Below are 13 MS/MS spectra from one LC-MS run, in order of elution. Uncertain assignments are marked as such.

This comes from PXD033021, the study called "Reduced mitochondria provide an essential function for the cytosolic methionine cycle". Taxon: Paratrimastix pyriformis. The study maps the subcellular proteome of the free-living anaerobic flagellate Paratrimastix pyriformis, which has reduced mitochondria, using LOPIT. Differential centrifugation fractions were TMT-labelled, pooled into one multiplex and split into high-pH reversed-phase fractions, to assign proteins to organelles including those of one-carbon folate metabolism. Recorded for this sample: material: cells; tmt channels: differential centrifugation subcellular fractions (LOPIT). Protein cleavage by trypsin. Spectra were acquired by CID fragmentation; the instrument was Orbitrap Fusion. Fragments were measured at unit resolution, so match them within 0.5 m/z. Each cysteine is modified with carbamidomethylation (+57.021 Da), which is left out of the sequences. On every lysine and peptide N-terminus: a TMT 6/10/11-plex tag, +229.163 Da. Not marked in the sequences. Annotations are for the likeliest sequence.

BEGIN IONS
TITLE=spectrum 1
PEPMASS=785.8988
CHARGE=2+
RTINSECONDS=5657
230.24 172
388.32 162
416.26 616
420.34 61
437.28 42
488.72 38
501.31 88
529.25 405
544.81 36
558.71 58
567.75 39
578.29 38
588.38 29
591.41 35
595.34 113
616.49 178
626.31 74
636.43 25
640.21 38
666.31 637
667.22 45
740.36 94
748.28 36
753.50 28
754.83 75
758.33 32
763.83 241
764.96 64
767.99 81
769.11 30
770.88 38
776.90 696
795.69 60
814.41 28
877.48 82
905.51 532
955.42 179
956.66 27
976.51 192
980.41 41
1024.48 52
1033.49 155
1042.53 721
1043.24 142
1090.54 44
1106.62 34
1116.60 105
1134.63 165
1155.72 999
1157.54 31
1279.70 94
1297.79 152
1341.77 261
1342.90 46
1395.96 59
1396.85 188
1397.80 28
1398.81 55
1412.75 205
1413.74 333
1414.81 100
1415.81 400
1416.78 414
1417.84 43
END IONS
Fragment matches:
437.28,y3
595.34,y5
666.31,y6
955.42,y8
1042.53,y9
1155.72,y10
416.26,b1
529.25,b2
616.49,b3
905.51,b5
976.51,b6
1033.49,b7
1134.63,b8
1297.79,b9
1396.85,b10
420.34,y3-NH3
1024.48,y9-H2O
758.33,b4-H2O
1116.60,b8-H2O
1279.70,b9-H2O
388.32,a1
501.31,a2
588.38,a3
877.48,a5
1106.62,a8
776.90,parent-H2O^2
667.22,y6+i
1397.80,b10+i
Best match: WISCEAGTYVR
Estimated confidence: 0.99
Mass error: +1.1 ppm; Bond coverage: 9 of 10; Organism: Paratrimastix pyriformis; Cleavage: one end was not made by the enzyme

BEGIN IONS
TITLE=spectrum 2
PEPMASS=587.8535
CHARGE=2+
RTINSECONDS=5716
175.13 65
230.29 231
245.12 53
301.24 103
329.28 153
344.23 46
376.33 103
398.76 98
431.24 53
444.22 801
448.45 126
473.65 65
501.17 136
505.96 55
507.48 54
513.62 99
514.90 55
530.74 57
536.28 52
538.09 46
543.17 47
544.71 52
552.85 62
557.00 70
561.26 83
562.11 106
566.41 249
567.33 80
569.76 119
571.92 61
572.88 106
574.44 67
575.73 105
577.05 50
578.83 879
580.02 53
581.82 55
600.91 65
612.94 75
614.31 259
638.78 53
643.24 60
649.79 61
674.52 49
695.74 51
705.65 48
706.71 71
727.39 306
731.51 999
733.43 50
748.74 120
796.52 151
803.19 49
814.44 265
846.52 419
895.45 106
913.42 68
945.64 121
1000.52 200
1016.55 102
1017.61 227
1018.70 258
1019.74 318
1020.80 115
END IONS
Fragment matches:
175.13,y1
448.45,y4
561.26,y5
674.52,y6
731.51,y7
846.52,y8
329.28,b1
444.22,b2
501.17,b3
614.31,b4
727.39,b5
814.44,b6
913.42,b7
1000.52,b8
245.12,y2-NH3
344.23,y3-NH3
431.24,y4-NH3
543.17,y5-H2O
796.52,b6-H2O
895.45,b7-H2O
301.24,a1
578.83,parent-H2O^2
Best match: VN(deam)GILSVSR
Estimated confidence: 0.99
Mass error: +0.4 ppm; Bond coverage: 8 of 8; Organism: Paratrimastix pyriformis

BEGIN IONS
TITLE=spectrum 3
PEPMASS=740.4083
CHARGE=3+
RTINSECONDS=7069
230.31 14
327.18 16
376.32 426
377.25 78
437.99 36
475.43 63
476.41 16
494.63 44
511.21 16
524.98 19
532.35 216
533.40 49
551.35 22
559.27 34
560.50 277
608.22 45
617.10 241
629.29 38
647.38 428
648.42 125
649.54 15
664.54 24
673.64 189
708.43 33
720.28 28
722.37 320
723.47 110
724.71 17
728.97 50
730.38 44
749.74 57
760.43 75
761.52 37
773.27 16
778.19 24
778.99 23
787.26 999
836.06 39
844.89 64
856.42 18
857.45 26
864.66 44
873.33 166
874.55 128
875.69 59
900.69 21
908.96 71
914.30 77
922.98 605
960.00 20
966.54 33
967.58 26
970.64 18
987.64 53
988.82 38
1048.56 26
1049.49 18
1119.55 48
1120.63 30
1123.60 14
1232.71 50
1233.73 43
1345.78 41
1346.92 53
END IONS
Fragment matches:
376.32,y1
475.43,y2
532.35,y3
647.38,y4
760.43,y5
874.55,y6
437.99,y6^2
987.64,y7
559.27,b3
722.37,b4
1048.56,b7
1119.55,b8
560.50,b8^2
1232.71,b9
617.10,b9^2
1345.78,b10
673.64,b10^2
730.38,b11^2
787.26,b12^2
873.33,b14^2
664.54,b10-H2O^2
377.25,y1+i
476.41,y2+i
533.40,y3+i
648.42,y4+i
723.47,b4+i
761.52,y5+i
875.69,y6+i
988.82,y7+i
1049.49,b7+i
1120.63,b8+i
1233.73,b9+i
Best match: SNQYPNN(deam)ALLNIDGVK
Estimated confidence: 0.55
Competing matches: SNQYPN(deam)NALLNIDGVK 0.40
The site of the modification is ambiguous.
Organism: Paratrimastix pyriformis

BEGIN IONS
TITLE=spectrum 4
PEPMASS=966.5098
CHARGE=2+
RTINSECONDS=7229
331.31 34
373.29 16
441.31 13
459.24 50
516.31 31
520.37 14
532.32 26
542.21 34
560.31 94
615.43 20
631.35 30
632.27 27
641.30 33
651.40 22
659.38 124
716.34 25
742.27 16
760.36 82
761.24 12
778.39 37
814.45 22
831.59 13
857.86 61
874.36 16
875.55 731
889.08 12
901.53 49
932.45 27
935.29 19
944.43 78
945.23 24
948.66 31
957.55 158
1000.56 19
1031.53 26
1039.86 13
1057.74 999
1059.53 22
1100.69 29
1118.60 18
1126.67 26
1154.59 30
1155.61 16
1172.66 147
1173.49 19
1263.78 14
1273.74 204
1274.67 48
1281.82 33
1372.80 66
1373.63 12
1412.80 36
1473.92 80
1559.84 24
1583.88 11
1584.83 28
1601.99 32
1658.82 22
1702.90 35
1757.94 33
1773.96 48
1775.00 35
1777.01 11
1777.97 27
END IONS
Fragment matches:
373.29,y3
520.37,y4
651.40,y5
814.45,y6
901.53,y7
1057.74,y9
1172.66,y10
1273.74,y11
1372.80,y12
1473.92,y13
1601.99,y14
331.31,b1
459.24,b2
560.31,b3
659.38,b4
760.36,b5
875.55,b6
932.45,b7
1031.53,b8
1281.82,b10
1412.80,b11
1559.84,b12
1658.82,b13
1757.94,b14
1154.59,y10-H2O
1583.88,y14-H2O
1584.83,y14-NH3
441.31,b2-H2O
1100.69,b9-H2O
532.32,a3
957.55,parent-H2O^2
761.24,b5+i
1173.49,y10+i
1274.67,y11+i
1373.63,y12+i
Best match: TQTVTN(deam)GVSYMFVVR
Estimated confidence: 0.99
Mass error: +1.3 ppm; Bond coverage: 14 of 14; Organism: Paratrimastix pyriformis

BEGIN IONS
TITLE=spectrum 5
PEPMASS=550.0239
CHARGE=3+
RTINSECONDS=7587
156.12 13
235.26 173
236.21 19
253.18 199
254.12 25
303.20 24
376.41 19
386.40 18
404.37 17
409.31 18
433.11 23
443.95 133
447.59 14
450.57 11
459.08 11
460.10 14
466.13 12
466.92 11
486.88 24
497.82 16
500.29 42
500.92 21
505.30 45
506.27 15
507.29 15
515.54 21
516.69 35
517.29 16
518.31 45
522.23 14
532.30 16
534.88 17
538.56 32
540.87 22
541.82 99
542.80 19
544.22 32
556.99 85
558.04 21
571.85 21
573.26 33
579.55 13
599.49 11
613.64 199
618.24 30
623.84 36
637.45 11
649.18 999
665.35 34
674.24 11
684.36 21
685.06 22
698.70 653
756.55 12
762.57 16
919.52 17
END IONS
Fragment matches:
253.18,y2
443.95,b4^2
500.29,b5^2
556.99,b6^2
613.64,b7^2
649.18,b8^2
698.70,b9^2
235.26,y2-H2O
486.88,y9-H2O^2
544.22,parent-H2O^3
Best match: KALDLILAVPH
Estimated confidence: 0.99
Mass error: +0.6 ppm; Bond coverage: 6 of 10; Organism: Paratrimastix pyriformis; Cleavage: one end was not made by the enzyme

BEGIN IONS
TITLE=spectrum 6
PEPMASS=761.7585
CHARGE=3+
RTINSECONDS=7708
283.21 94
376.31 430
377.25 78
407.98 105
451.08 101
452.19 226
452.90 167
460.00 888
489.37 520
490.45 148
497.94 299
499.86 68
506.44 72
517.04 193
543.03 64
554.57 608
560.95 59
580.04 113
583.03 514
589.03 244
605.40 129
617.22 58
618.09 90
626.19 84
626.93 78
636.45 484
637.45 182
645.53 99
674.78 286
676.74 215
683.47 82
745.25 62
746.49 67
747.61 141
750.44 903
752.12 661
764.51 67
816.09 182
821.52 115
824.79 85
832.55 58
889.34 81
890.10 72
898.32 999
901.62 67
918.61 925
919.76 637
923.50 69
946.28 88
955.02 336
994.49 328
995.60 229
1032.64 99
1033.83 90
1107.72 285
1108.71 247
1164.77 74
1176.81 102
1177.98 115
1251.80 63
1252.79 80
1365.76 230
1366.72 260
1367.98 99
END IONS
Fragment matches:
376.31,y1
489.37,y2
636.45,y3
764.51,y4
821.52,y5
918.61,y6
460.00,y6^2
1032.64,y7
517.04,y7^2
1176.81,y9
589.03,y9^2
645.53,y10^2
506.44,b2
605.40,b3
923.50,b6
994.49,b7
497.94,b7^2
1107.72,b8
554.57,b8^2
1164.77,b9
583.03,b9^2
1251.80,b10
1365.76,b11
683.47,b11^2
824.79,b14^2
898.32,b15^2
901.62,y6-NH3
580.04,y9-H2O^2
617.22,b10-H2O^2
377.25,y1+i
490.45,y2+i
637.45,y3+i
919.76,y6+i
995.60,b7+i
1108.71,b8+i
Best match: IYVASCAIGSNPGQFLK
Estimated confidence: 0.99
Mass error: +1.7 ppm; Bond coverage: 13 of 16; Cleavage: one end was not made by the enzyme

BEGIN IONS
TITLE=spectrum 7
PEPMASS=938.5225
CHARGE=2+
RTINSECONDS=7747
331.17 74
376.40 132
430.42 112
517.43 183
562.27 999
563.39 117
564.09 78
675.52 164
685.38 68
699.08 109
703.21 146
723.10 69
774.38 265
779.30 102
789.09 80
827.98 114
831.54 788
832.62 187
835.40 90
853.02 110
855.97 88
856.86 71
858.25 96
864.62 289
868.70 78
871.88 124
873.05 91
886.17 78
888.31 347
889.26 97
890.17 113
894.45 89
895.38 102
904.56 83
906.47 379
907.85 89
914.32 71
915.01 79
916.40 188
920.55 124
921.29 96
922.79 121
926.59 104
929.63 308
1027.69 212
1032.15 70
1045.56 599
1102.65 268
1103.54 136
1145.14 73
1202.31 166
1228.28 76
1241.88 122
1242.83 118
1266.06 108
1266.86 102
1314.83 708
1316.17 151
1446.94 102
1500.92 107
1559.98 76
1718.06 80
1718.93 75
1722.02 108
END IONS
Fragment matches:
376.40,y1
562.27,y2
774.38,y4
1045.56,y7
1446.94,y10
1559.98,y11
430.42,b2
517.43,b3
703.21,b4
1102.65,b8
1314.83,b10
1500.92,b11
926.59,y6-H2O
685.38,b4-H2O
914.32,b6-H2O
675.52,a4
904.56,a6
831.54,y5 or b5
1027.69,b7-H2O or y7-H2O
929.63,parent-H2O^2
563.39,y2+i
1103.54,b8+i
Best match: SLSWQTLGPDWK
Estimated confidence: 0.99
Mass error: +0.4 ppm; Bond coverage: 8 of 11; Organism: Paratrimastix pyriformis; Cleavage: one end was not made by the enzyme

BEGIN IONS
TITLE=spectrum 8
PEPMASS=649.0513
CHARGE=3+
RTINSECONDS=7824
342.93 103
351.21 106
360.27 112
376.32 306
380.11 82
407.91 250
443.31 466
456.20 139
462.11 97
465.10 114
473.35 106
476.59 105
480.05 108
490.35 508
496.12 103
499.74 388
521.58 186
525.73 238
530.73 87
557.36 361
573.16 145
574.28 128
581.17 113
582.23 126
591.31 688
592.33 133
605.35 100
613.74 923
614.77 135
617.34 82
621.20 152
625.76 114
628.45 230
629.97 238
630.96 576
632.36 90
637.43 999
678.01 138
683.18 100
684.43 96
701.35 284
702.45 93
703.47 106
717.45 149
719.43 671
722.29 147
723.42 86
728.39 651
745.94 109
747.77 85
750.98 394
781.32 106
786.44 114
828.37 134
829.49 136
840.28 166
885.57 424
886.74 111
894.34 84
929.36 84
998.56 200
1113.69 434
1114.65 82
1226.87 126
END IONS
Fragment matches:
376.32,y1
490.35,y2
591.31,y3
719.43,y4
360.27,y4^2
786.44,b5
885.57,b6
443.31,b6^2
998.56,b7
499.74,b7^2
1113.69,b8
1226.87,b9
613.74,b9^2
678.01,b10^2
728.39,b11^2
473.35,y2-NH3
557.36,b3 or b8^2
592.33,y3+i
886.74,b6+i
1114.65,b8+i
Best match: TILNDVIDIQTNK
Estimated confidence: 0.99
Mass error: +1.2 ppm; Bond coverage: 8 of 12; Organism: Paratrimastix pyriformis; Cleavage: one end was not made by the enzyme

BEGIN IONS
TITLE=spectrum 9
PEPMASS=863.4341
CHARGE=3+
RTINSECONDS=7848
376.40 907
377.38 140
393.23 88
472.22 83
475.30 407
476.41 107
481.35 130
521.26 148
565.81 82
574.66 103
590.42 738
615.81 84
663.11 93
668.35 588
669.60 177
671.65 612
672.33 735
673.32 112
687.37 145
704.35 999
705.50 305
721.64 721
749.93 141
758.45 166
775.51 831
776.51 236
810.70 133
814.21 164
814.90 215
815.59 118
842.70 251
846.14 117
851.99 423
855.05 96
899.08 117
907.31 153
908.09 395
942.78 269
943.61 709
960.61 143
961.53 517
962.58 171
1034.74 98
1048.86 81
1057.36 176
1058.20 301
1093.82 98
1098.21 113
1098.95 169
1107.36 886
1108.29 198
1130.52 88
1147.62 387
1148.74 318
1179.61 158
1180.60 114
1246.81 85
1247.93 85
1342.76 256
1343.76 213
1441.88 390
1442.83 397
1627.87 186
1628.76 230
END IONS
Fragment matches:
376.40,y1
475.30,y2
590.42,y3
704.35,y4
775.51,y5
961.53,y6
481.35,y6^2
1147.62,y8
574.66,y8^2
1246.81,y9
855.05,y13^2
1034.74,y16^2
1098.95,y17^2
393.23,b1
521.26,b2
668.35,b3
1179.61,b8
1342.76,b9
671.65,b9^2
1441.88,b10
721.64,b10^2
749.93,b11^2
1627.87,b12
907.31,b13^2
1107.36,b17^2
687.37,y4-NH3
758.45,y5-NH3
1130.52,y8-NH3
846.14,y13-H2O^2
663.11,b9-H2O^2
1098.21,b17-H2O^2
377.38,y1+i
476.41,y2+i
776.51,y5+i
962.58,y6+i
1148.74,y8+i
1180.60,b8+i
1343.76,b9+i
1442.83,b10+i
1628.76,b12+i
Best match: YQFPN(deam)GNQYVGEWANDVK
Estimated confidence: 0.70
Competing matches: YQFPNGN(deam)QYVGEWANDVK 0.15; YQFPNGNQ(deam)YVGEWANDVK 0.10
The site of the modification is ambiguous.
Organism: Paratrimastix pyriformis

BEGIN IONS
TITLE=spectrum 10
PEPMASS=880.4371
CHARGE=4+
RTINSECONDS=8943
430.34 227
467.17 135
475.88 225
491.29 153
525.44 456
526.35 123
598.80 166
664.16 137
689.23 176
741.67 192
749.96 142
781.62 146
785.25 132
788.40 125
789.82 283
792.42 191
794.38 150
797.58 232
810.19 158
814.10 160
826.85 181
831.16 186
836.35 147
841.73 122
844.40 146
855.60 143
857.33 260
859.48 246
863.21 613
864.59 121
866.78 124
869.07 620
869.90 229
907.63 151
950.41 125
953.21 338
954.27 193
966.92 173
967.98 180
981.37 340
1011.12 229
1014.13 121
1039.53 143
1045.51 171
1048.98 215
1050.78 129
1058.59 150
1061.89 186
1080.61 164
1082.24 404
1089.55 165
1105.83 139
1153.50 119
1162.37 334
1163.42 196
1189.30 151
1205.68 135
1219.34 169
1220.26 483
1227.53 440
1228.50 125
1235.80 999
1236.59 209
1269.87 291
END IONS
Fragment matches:
810.19,y6
981.37,y8
1080.61,y9
869.07,y14^2
1011.12,y17^2
1061.89,y18^2
1162.37,y20^2
1235.80,y21^2
857.33,y22^3
430.34,b2
836.35,b5
950.41,b6
525.44,b7^2
863.21,b13^2
1220.26,b19^2
1269.87,b20^2
792.42,y6-H2O
Best match: SLYDQNVFSNTLIGEHYLDVGNFCNITR
Estimated confidence: 0.99
Mass error: +1.5 ppm; Bond coverage: 12 of 27; Organism: Paratrimastix pyriformis; Cleavage: one end was not made by the enzyme

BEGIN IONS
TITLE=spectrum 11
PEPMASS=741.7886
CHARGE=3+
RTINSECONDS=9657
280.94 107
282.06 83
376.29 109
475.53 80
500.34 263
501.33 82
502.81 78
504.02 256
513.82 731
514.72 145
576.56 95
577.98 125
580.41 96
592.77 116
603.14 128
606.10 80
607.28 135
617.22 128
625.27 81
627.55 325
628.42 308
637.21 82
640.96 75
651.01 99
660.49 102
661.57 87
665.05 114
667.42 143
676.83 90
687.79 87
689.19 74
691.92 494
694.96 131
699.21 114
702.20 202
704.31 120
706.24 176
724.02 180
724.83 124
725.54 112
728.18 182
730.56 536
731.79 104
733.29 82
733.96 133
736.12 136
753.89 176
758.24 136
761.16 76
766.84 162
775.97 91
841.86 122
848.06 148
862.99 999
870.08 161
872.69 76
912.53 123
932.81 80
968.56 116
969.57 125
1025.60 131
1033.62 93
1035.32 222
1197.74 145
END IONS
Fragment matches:
500.34,y4
969.57,y8
1197.74,y10
513.82,b6^2
691.92,b9^2
862.99,b12^2
968.56,b14^2
1025.60,b15^2
627.55,b8^2 or b2-NH3
736.12,parent-H2O^3
501.33,y4+i
Best match: GKAPVN(deam)IDQLIDVILR
Estimated confidence: 0.95
Mass error: +1.6 ppm; Bond coverage: 6 of 15; Organism: Paratrimastix pyriformis

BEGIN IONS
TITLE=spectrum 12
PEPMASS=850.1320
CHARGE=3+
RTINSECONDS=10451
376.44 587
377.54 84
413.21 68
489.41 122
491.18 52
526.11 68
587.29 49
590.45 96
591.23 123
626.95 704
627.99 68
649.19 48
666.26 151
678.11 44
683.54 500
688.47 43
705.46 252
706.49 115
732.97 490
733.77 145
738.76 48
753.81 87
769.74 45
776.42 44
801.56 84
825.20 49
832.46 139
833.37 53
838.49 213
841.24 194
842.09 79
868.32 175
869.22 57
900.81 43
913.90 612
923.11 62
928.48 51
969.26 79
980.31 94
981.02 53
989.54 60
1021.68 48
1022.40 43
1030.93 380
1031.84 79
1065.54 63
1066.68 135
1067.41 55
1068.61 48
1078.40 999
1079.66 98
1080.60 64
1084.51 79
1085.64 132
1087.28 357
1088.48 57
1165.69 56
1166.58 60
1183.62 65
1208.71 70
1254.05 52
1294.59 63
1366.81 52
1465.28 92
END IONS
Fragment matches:
376.44,y1
489.41,y2
590.45,y3
705.46,y4
868.32,y5
1084.51,y7
1183.62,y8
649.19,y9^2
666.26,b4
591.23,b9^2
626.95,b10^2
683.54,b11^2
732.97,b12^2
841.24,b14^2
980.31,b16^2
1030.93,b17^2
1087.28,b18^2
688.47,y4-NH3
1066.68,y7-H2O
1165.69,y8-H2O
1166.58,y8-NH3
913.90,b15-H2O^2
1021.68,b17-H2O^2
1078.40,b18-H2O^2
377.54,y1+i
706.49,y4+i
869.22,y5+i
Best match: AM(ox)AFPGTFLALVDTYDTLK
Estimated confidence: 0.99
Mass error: +1.6 ppm; Bond coverage: 10 of 18; Organism: Paratrimastix pyriformis; Cleavage: one end was not made by the enzyme

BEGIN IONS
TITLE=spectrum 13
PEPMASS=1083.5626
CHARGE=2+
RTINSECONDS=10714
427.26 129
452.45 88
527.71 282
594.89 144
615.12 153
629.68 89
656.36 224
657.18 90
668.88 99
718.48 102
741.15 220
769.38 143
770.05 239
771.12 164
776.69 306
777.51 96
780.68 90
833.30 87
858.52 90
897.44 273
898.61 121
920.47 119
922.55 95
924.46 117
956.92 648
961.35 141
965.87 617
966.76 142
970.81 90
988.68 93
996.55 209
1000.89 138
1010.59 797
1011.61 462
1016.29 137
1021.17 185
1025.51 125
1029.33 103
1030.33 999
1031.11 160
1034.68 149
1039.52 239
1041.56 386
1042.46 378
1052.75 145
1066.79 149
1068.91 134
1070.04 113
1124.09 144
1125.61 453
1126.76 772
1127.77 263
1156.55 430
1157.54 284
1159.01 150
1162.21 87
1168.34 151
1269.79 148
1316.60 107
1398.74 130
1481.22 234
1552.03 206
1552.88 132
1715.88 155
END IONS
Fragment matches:
452.45,y4
615.12,y5
1041.56,y9
1156.55,y10
1269.79,y11
656.36,b4
769.38,b5
897.44,b6
1010.59,b7
1125.61,b8
1552.03,b12
657.18,b4+i
898.61,b6+i
1011.61,b7+i
1157.54,y10+i
1552.88,b12+i
Best match: ALLELQLDPEEAYQSFA
Estimated confidence: 0.99
Mass error: +0.5 ppm; Bond coverage: 7 of 16; Cleavage: one end was not made by the enzyme